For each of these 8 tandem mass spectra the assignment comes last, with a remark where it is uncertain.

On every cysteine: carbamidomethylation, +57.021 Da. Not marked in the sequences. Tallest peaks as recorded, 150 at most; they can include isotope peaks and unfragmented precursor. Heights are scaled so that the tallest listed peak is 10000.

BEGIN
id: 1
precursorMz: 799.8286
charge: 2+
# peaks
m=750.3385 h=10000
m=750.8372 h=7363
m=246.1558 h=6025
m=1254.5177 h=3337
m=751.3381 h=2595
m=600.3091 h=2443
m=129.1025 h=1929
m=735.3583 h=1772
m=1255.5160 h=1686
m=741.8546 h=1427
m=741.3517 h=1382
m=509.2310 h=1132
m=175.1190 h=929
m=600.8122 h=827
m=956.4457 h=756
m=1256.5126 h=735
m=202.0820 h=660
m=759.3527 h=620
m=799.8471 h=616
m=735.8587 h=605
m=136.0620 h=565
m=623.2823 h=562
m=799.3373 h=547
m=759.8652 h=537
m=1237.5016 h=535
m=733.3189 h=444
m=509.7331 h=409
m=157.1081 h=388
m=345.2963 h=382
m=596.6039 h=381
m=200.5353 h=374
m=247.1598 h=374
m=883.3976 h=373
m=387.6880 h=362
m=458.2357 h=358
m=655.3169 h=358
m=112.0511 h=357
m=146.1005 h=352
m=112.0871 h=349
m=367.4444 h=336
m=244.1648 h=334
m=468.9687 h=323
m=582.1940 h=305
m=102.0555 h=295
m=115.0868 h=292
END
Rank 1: unassigned
Precursor neutral mass: 1597.643 Da

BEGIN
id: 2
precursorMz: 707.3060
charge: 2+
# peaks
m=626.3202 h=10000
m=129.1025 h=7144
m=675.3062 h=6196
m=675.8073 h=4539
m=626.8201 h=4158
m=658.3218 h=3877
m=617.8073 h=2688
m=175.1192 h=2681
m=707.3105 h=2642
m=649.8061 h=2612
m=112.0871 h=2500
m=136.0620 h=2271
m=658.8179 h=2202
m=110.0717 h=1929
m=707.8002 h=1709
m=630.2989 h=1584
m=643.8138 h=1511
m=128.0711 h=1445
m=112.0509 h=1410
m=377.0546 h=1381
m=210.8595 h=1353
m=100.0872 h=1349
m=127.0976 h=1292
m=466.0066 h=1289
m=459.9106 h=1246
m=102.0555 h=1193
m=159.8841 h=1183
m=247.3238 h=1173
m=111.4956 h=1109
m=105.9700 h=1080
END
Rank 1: unidentified
Precursor neutral mass: 1412.597 Da

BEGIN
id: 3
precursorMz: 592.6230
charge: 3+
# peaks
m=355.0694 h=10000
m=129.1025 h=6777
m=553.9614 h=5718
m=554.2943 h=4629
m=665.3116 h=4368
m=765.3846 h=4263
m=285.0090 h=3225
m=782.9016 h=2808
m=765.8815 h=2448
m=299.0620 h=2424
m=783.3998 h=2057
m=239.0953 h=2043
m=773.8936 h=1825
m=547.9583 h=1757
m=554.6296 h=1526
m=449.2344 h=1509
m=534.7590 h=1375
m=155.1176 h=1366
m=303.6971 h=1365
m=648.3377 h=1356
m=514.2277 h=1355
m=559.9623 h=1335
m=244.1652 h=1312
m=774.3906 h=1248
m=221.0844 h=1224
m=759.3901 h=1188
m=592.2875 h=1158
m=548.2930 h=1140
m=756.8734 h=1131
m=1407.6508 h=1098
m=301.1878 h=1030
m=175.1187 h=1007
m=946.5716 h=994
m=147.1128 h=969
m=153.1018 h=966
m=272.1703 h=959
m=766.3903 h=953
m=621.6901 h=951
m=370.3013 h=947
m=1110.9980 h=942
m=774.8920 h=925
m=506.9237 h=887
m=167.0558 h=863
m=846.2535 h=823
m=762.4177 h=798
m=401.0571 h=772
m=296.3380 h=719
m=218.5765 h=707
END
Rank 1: no peptide assigned
Precursor neutral mass: 1774.847 Da

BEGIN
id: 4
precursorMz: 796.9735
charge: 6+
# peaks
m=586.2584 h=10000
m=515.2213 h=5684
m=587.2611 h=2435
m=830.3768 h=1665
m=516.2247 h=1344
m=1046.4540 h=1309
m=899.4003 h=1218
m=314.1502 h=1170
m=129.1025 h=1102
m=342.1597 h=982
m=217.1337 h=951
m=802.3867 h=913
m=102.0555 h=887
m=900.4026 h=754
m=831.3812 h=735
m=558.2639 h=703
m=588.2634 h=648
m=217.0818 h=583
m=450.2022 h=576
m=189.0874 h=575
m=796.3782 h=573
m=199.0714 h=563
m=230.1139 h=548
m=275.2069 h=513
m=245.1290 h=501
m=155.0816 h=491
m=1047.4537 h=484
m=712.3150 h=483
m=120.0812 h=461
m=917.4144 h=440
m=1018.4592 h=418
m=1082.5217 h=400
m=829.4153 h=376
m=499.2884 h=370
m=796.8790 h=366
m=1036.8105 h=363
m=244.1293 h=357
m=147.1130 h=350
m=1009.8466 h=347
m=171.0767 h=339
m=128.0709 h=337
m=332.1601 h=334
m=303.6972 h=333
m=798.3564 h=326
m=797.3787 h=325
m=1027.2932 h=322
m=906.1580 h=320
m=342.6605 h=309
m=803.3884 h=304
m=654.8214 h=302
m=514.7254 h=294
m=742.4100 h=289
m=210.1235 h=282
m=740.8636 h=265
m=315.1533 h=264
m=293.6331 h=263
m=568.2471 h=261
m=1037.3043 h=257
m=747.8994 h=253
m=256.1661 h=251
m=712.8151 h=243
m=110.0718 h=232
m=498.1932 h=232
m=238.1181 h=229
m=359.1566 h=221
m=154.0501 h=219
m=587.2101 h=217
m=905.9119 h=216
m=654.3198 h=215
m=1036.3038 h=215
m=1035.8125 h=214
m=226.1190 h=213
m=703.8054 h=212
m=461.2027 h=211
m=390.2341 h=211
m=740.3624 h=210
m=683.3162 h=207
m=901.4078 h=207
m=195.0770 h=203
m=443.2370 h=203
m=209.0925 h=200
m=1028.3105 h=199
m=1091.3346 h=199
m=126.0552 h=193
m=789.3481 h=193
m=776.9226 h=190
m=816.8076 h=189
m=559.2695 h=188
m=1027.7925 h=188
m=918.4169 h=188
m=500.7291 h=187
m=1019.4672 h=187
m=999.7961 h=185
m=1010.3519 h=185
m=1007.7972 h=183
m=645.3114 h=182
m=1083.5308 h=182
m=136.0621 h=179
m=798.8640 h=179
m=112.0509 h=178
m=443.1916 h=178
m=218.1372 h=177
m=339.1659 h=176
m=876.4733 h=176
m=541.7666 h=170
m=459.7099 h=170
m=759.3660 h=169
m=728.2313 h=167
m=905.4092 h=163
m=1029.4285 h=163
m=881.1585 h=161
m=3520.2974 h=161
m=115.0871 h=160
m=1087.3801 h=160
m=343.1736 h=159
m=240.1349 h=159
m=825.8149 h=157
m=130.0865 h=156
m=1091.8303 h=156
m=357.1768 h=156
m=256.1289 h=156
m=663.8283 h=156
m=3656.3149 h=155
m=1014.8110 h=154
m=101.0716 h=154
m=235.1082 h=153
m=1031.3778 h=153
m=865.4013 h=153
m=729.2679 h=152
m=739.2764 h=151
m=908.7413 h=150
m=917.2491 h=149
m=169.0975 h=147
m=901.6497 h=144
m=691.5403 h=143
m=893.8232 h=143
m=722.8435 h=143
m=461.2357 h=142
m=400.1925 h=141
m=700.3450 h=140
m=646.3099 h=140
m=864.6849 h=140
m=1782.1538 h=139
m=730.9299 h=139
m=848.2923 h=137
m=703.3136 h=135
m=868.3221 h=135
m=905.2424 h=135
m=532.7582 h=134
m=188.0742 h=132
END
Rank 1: none found
Precursor neutral mass: 4775.797 Da

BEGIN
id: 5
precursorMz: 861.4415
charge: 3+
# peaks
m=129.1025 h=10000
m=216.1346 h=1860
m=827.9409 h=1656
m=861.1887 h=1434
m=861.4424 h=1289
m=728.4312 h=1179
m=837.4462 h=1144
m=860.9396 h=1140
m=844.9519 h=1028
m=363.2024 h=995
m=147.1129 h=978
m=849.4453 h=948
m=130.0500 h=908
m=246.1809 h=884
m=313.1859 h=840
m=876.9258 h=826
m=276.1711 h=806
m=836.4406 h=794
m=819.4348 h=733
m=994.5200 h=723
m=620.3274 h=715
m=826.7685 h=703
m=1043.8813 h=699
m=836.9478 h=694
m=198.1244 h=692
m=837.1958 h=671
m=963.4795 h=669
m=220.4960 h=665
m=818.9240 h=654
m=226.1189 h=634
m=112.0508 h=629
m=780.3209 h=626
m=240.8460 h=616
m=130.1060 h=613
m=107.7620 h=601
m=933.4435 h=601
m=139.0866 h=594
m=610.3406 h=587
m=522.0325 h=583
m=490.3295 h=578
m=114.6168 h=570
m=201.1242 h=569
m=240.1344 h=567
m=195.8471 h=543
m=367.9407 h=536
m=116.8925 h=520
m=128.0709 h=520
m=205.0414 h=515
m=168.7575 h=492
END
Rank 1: unknown
Precursor neutral mass: 2581.303 Da

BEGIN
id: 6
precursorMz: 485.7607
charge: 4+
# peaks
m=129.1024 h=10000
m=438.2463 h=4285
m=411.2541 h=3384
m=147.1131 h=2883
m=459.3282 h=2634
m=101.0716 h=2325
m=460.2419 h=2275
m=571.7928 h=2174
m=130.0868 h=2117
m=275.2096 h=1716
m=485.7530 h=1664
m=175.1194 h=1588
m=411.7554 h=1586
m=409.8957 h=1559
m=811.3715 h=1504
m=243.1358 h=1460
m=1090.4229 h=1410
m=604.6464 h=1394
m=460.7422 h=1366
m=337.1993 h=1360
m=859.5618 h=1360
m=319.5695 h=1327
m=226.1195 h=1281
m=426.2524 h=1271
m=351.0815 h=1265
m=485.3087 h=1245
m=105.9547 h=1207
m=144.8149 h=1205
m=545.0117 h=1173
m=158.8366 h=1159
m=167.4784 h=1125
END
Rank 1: not identified
Precursor neutral mass: 1939.014 Da

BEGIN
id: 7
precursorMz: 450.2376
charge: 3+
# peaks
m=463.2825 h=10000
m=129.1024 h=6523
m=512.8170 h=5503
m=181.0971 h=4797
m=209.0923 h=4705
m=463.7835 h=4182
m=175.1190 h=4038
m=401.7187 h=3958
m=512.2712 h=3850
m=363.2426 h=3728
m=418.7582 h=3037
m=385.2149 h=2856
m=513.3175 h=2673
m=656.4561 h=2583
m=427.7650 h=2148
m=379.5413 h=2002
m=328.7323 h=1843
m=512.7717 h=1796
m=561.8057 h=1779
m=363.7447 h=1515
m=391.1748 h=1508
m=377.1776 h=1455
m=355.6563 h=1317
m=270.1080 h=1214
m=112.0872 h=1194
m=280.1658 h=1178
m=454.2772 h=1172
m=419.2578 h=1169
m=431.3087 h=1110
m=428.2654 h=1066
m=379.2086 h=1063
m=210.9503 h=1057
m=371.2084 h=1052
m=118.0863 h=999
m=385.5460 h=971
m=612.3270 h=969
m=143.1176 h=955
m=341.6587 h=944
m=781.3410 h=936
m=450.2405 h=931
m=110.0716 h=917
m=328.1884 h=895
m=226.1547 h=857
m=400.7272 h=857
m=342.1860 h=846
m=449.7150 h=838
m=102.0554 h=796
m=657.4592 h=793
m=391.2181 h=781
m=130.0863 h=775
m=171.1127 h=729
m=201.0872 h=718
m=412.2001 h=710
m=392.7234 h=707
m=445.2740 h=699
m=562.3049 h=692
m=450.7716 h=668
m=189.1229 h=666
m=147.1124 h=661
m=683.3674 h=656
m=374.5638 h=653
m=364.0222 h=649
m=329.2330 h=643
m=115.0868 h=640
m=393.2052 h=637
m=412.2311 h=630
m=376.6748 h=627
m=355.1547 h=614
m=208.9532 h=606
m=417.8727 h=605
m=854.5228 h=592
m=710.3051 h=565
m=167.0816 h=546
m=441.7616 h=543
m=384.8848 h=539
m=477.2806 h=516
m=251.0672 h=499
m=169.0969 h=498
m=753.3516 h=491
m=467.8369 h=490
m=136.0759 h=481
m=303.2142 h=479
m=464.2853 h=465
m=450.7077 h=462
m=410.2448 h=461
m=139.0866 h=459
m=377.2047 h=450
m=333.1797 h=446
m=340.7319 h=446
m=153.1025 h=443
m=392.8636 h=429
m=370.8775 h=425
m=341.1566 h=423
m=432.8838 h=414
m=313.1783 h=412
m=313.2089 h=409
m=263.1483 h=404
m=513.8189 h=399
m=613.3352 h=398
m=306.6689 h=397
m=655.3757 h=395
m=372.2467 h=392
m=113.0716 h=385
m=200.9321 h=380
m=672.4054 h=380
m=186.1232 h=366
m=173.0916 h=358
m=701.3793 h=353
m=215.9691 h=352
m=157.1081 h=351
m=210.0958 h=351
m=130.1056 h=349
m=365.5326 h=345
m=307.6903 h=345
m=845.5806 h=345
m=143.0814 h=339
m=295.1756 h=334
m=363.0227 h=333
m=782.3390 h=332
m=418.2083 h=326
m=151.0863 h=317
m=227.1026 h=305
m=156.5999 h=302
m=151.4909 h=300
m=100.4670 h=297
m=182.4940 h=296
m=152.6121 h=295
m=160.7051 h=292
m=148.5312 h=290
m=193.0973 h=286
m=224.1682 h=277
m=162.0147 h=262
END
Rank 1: EPVAES(ph)PKKKR (prob. 99%)
Mods: phosphorylation on S6; Molecular formula: C55H98N17O20P; Protein: Leukocyte receptor cluster member 8 (LENG8, Q96PV6); Precursor neutral mass: 1347.691 Da
Annotated peaks:
* 175.12 = y1
* 303.21 = y2
* 431.31 = y3
* 656.46 = y5
* 328.73 = y5 2+
* 412.23 = y6 2+
* 512.27 = y8 2+
* 561.81 = y9 2+
* 227.10 = b2
* 157.11 = y1-H2O
* 363.24 = y6-H3PO4 2+
* 854.52 = y7-H3PO4
* 427.77 = y7-H3PO4 2+
* 463.28 = y8-H3PO4 2+
* 512.82 = y9-H3PO4 2+
* 209.09 = b2-H2O
* 102.06 = a1
* 450.24 = precursor 3+
* 112.09 = imm R-NH3
* 210.10 = b2-H2O iso1
* 329.23 = y5 2+ iso1
* 363.74 = y6-H3PO4 2+ iso1
* 428.27 = y7-H3PO4 2+ iso1
* 463.78 = y8-H3PO4 2+ iso1
* 464.29 = y8-H3PO4 2+ iso2
* 512.77 = y8 2+ iso1
* 513.32 = y9-H3PO4 2+ iso1
* 513.82 = y9-H3PO4 2+ iso2
* 562.30 = y9 2+ iso1
* 657.46 = y5 iso1

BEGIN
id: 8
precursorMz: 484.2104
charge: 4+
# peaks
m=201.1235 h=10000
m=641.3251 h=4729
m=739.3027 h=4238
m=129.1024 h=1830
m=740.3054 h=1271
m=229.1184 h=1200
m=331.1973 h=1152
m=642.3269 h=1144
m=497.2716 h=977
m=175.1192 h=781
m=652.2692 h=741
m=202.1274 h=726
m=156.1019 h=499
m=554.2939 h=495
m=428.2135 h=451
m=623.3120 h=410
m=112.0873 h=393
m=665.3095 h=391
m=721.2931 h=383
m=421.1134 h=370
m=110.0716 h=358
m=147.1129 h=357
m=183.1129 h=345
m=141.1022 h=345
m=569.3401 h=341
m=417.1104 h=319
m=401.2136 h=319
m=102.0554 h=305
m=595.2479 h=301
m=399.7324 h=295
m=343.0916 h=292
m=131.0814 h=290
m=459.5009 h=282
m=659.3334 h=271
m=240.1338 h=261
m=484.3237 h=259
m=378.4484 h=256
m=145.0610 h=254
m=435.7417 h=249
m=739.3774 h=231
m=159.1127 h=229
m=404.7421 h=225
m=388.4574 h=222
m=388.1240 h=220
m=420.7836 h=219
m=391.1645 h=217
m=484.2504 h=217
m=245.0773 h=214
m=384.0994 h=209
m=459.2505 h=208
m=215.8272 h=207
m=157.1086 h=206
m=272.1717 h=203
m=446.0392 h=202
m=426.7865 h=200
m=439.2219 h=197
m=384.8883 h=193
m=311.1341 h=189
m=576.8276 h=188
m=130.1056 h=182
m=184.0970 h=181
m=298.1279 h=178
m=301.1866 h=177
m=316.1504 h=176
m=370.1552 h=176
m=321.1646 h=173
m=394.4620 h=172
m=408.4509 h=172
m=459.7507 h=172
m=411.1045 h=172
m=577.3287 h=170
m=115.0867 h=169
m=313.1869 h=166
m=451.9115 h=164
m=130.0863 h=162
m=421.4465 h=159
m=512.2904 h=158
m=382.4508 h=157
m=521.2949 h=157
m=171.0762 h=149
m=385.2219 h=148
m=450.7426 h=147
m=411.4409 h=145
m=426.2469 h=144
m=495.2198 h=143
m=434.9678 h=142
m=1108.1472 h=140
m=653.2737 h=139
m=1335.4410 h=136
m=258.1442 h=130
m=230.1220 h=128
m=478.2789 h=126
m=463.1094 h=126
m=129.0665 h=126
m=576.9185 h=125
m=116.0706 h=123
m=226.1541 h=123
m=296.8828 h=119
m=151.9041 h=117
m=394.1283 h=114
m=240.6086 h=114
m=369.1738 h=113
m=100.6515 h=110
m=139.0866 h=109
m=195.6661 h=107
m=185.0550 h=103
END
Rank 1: no confident match
Precursor neutral mass: 1932.812 Da

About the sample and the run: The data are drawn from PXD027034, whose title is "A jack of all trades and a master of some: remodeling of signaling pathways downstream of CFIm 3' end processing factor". Material from Homo sapiens was analysed. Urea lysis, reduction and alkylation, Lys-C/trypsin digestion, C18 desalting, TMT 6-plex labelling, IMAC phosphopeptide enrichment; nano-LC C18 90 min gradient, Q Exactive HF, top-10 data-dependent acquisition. Instrument of acquisition: Q Exactive HF.